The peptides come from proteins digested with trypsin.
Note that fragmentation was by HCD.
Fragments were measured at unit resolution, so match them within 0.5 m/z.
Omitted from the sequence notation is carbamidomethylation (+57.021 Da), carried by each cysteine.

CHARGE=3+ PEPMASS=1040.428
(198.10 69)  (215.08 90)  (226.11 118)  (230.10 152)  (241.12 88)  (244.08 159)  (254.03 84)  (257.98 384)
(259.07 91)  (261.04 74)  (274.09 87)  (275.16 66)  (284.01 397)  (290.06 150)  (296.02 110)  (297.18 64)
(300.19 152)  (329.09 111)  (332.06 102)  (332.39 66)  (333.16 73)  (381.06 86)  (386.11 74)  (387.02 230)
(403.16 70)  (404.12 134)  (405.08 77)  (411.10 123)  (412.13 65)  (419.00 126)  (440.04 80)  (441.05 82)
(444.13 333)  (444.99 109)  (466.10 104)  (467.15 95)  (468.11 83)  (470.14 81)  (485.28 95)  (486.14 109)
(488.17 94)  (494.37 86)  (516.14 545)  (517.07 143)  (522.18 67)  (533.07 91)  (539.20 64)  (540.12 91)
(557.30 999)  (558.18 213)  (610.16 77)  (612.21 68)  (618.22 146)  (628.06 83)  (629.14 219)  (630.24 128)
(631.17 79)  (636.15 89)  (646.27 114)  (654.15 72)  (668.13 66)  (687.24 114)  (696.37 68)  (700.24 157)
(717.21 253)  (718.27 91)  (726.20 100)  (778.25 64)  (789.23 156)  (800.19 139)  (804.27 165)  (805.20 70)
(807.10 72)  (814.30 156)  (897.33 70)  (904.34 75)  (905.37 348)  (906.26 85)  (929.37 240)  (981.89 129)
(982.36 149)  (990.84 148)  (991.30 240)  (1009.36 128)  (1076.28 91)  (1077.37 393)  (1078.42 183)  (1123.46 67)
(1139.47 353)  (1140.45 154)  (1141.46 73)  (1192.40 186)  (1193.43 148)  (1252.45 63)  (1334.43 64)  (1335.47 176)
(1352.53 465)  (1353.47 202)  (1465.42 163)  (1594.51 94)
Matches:
1. ELGGECPADPLPCEELCDGDTSCPQGQK | 98%
Modifications: only the fixed ones
Chemical formula: C124H195N35O51S4
Explained intensity: 46%
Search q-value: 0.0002
Order not fixed by the main ion series: E1-G3, G4-E5, P7-A8, P10-L11, P12-E14, G19-D20, P24-Q25, G26-K28
Annotation:
y5 557.30
y12 1352.53
y10 1077.37
b11 1139.47
y8 905.37
y6 717.21
y17^2 991.30
b9 929.37
y5+i 558.18
y12+i 1353.47
y11 1192.40
y10+i 1078.42
y12-NH3 1335.47
y7 804.27
y13 1465.42
y6-NH3 700.24
b8 814.30
b11+i 1140.45
b3 300.19
y11+i 1193.43
a6 618.22
y17-H2O^2 981.89
b6 646.27
a4 329.09
b5 486.14
y3 332.06
y14 1594.51
y6+i 718.27
a2 215.08
y8+i 906.26
y7+i 805.20
y7^2 403.16
y12-H2O 1334.43